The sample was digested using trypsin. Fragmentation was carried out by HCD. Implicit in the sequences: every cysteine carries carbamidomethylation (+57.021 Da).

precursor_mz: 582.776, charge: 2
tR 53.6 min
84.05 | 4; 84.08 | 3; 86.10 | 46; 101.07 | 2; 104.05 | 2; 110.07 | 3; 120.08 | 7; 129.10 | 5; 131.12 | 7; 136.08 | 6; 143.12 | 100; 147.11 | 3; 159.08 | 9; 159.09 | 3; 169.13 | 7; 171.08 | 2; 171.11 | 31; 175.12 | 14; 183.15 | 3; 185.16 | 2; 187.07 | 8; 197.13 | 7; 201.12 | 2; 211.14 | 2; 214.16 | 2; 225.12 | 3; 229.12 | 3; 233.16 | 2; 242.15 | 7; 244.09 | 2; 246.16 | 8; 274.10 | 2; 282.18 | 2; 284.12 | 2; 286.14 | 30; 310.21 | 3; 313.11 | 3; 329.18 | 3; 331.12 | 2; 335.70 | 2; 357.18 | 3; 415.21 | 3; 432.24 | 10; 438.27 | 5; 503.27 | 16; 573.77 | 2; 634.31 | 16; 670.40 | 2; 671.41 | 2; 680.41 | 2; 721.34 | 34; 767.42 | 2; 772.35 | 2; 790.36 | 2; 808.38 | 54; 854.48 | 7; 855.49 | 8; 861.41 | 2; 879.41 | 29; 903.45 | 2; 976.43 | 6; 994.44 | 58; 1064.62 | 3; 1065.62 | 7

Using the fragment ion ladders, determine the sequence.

From precursor m/z 582.776 and charge 2+, the neutral mass comes to 1163.537 Da.

Stepping through the y ions from the C-terminus, beginning from water plus a proton (19.018):
y1 175.12: +156.10 = R
y2 246.16: +71.04 = A
y3 432.24: +186.08 = W
y4 503.27: +71.03 = A
y5 634.31: +131.04 = M
y6 721.34: +87.03 = S
y7 808.38: +87.04 = S
y8 879.41: +71.03 = A
y9 994.44: +115.03 = tentatively D
MH+ - last y ion: 170.10 = possibly A + V, or G + L/I

b series (read from the N-terminus; start 1.007, a proton):
b2 171.11: +170.10 = possibly A + V, or G + L/I
b3 286.14: +115.03 = tentatively D
b4 357.18: +71.04 = A

From these steps alone: {170.10}{115.03}ASSMAWAR.

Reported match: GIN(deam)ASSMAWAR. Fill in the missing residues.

- GI: calculated 170.106, observed 170.10
- N(deam): calculated 115.027, observed 115.03
Whole peptide: calculated 1163.539 Da, measured 1163.537.

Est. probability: 99%
Fragment assignments:
imm. L/I 86.10
imm. M 104.05
a2 143.12
int. AS 159.08
imm. W 159.09
b2 171.11
y1 175.12
int. N(deam)A 187.07
int. IN(deam)-CO 201.12
int. IN(deam) 229.12
y2 246.16
int. N(deam)AS 274.10
b3 286.14
a4 329.18
b4 357.18
y3-NH3 415.21
y3 432.24
y4 503.27
p-H2O^2+ 573.77
y5 634.31
y6 721.34
y7-H2O 790.36
y7 808.38
y8-H2O 861.41
y8 879.41
y9-H2O 976.43
y9 994.44